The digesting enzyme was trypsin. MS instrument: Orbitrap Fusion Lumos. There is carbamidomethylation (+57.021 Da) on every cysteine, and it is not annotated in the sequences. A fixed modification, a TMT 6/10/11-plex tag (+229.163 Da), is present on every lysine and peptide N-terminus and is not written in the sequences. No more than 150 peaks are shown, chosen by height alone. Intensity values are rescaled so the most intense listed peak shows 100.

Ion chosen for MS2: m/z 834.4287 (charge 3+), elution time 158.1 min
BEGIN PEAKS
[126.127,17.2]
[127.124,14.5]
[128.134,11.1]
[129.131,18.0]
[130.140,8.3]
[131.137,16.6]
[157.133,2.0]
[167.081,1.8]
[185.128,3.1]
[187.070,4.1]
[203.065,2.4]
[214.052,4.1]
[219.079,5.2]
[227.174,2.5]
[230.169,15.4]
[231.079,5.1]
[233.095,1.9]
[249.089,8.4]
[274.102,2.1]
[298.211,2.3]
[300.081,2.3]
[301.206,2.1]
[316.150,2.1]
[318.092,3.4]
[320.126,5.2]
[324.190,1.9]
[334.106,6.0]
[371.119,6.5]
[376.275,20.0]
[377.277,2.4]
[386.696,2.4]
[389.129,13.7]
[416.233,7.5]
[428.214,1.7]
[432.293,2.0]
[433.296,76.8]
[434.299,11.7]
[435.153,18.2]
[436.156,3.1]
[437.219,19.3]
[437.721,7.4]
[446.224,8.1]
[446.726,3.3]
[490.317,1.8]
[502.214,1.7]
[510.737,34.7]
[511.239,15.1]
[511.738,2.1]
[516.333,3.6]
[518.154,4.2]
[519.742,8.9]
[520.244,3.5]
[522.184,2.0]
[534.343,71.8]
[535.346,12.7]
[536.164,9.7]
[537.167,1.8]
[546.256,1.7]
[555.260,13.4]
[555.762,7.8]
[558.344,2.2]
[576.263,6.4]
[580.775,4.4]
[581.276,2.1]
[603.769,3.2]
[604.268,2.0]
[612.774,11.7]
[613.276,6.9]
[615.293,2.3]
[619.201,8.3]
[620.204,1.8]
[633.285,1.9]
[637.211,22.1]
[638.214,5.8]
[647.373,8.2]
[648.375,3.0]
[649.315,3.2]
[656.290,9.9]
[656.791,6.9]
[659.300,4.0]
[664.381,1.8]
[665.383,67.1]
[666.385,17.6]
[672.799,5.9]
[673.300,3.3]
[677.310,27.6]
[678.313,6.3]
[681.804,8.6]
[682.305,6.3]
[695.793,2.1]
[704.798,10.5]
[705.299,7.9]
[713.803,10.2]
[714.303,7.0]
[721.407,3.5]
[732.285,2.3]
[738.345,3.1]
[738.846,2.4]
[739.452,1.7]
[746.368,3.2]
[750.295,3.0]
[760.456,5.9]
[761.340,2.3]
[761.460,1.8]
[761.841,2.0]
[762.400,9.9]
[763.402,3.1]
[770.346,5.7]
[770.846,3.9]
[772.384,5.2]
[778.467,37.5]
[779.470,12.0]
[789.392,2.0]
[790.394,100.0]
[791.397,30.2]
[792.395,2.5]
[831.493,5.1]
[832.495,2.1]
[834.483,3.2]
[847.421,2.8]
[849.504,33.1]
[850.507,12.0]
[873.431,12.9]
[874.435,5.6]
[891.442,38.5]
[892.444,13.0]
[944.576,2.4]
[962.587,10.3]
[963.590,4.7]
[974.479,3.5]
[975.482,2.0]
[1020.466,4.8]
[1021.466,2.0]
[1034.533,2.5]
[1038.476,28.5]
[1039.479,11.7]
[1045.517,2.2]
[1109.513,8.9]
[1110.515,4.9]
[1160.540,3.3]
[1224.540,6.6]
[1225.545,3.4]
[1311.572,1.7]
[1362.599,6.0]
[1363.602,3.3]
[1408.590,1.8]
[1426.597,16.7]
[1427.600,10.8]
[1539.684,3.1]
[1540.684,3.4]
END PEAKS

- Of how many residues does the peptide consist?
  19 residues.

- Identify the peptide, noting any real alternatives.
  ADCTITM(ox)ADSDLLALMTGK (0.99)

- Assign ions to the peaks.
  126.13 [tag reporter]; 127.12 [tag reporter]; 128.13 [tag reporter]; 129.13 [tag reporter]; 130.14 [tag reporter]; 131.14 [tag reporter]; 157.13 [int(LA-CO)]; 185.13 [int(LA)]; 187.07 [int(AD)]; 203.07 [int(DS)]; 219.08 [int(M(ox)A)]; 227.17 [int(LL)]; 230.17 [whole tag]; 231.08 [int(TM(ox)-H2O)]; 233.10 [int(MT)]; 249.09 [int(TM(ox))]; 274.10 [int(ADS)]; 298.21 [int(LLA)]; 300.08 [int(DSD-H2O)]; 301.21 [b1]; 316.15 [int(SDL)]; 318.09 [int(DSD)]; 320.13 [int(TM(ox)A)]; 324.19 [y4-H2O++]; 334.11 [int(M(ox)AD)]; 376.28 [y1]; 377.28 [y1 M+1]; 389.13 [int(ADSD)]; 416.23 [b2]; 433.30 [y2]; 434.30 [y2 M+1]; 435.15 [int(TM(ox)AD)]; 436.16 [int(TM(ox)AD) M+1]; 516.33 [y3-H2O]; 534.34 [y3]; 535.35 [y3 M+1]; 576.26 [b3]; 647.37 [y4-H2O]; 648.38 [y4-H2O M+1]; 649.32 [a4]; 659.30 [b4-H2O]; 665.38 [y4]; 666.39 [y4 M+1]; 677.31 [b4]; 678.31 [b4 M+1]; 760.46 [y5-H2O]; 761.46 [y5-H2O M+1]; 762.40 [a5]; 763.40 [a5 M+1]; 772.38 [b5-H2O]; 778.47 [y5]; 779.47 [y5 M+1]; 790.39 [b5]; 791.40 [b5 M+1]; 792.40 [b5 M+2]; 831.49 [y6-H2O]; 832.50 [y6-H2O M+1]; 849.50 [y6]; 850.51 [y6 M+1]; 873.43 [b6-H2O]; 874.44 [b6-H2O M+1]; 891.44 [b6]; 892.44 [b6 M+1]; 944.58 [y7-H2O]; 962.59 [y7]; 963.59 [y7 M+1]; 974.48 [b7-CH4SO]; 975.48 [b7-CH4SO M+1]; 1020.47 [b7-H2O]; 1021.47 [b7-H2O M+1]; 1038.48 [b7]; 1039.48 [b7 M+1]; 1045.52 [b8-CH4SO]; 1109.51 [b8]; 1110.52 [b8 M+1]; 1160.54 [b9-CH4SO]; 1224.54 [b9]; 1225.55 [b9 M+1]; 1311.57 [b10]; 1362.60 [b11-CH4SO]; 1363.60 [b11-CH4SO M+1]; 1408.59 [b11-H2O]; 1426.60 [b11]; 1427.60 [b11 M+1]; 1539.68 [b12]; 1540.68 [b12 M+1]

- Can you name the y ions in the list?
  y1, y2, y3, y4, y5, y6 and y7.